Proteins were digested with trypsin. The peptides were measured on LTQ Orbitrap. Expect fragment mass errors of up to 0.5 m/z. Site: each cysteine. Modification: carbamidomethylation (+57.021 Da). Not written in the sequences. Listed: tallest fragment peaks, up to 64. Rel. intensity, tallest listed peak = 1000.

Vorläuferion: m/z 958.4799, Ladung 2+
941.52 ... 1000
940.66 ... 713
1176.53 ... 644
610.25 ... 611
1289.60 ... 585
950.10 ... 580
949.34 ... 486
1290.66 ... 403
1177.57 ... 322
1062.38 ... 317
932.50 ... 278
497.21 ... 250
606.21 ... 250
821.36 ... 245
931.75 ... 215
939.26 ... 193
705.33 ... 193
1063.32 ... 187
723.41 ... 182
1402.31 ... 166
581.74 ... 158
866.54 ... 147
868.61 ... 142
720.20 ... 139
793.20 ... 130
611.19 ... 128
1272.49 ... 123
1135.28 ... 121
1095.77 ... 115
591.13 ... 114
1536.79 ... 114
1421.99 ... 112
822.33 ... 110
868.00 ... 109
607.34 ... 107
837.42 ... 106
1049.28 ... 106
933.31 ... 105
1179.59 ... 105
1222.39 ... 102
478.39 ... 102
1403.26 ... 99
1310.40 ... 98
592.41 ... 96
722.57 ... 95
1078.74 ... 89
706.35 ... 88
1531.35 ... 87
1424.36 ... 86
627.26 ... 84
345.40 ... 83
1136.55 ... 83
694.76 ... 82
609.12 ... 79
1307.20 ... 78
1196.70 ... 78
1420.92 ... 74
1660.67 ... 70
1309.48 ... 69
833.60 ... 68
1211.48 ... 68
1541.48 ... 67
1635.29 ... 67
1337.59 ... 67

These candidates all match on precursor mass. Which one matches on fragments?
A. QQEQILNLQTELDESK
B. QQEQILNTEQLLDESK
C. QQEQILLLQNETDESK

A, peptide QQEQILNLQTELDESK. b and y ions matched in the spectrum: 12 for A, 7 for B and 9 for C.

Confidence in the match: 0.99
What each peak is:
591.13 → y5
720.20 → y6
821.36 → y7
1062.38 → y9
1176.53 → y10
1289.60 → y11
627.26 → b5
1196.70 → b10
1272.49 → y11-17
497.21 → b4-17
609.12 → b5-18
610.25 → b5-17
723.41 → b6-17
837.42 → b7-17
1179.59 → b10-17
611.19 → b5-17 M+1
822.33 → y7 M+1
1063.32 → y9 M+1
1177.57 → y10 M+1
1290.66 → y11 M+1